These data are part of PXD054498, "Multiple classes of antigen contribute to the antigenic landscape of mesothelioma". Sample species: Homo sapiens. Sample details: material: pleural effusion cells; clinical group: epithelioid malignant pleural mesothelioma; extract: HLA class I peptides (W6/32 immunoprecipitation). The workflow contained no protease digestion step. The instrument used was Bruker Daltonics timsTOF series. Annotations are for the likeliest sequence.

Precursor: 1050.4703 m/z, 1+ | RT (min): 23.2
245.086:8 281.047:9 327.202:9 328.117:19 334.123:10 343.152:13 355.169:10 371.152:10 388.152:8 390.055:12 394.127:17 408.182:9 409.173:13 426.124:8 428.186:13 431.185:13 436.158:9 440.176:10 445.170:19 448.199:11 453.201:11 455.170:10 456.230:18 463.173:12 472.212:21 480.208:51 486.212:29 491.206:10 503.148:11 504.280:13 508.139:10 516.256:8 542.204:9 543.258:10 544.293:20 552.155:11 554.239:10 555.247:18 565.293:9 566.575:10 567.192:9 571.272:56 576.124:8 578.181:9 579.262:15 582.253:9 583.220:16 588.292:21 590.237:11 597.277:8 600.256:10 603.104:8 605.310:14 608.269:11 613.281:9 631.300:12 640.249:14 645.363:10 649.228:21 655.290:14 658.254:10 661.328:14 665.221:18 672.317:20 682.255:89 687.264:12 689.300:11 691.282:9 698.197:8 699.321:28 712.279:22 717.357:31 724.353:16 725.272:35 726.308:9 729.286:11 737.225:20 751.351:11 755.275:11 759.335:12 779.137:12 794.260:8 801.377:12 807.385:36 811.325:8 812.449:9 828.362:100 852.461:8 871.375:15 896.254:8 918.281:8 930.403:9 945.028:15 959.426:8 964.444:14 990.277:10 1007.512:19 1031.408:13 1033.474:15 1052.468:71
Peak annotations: 828.362 (b(7)) | 571.272 (b(5)) | 480.208 (y(4)) | 807.385 (y(7)) | 486.212 (internal-EVQE) | 699.321 (b(6)) | 472.212 (b(4)) | 579.262 (y(5)) | 1033.474 (prec-17) | 343.152 (b(3)) | 463.173 (y(4)-17) | 554.239 (b(5)-17) | 455.170 (b(4)-17) | 691.282 (y(6)-17) | 811.325 (b(7)-17)
Proposed peptide: NEVEVQEGF 99%
Mods: none | Calculated monoisotopic mass: 1049.4666 Da | Mass error: -3.4 ppm | Matched intensity: 26% | Protein: Activating signal cointegrator 1 complex subunit 1 (ASCC1, Q8N9N2) | Protein positions: 170-178 | Species: Homo sapiens | Neutral mass: 1049.463 Da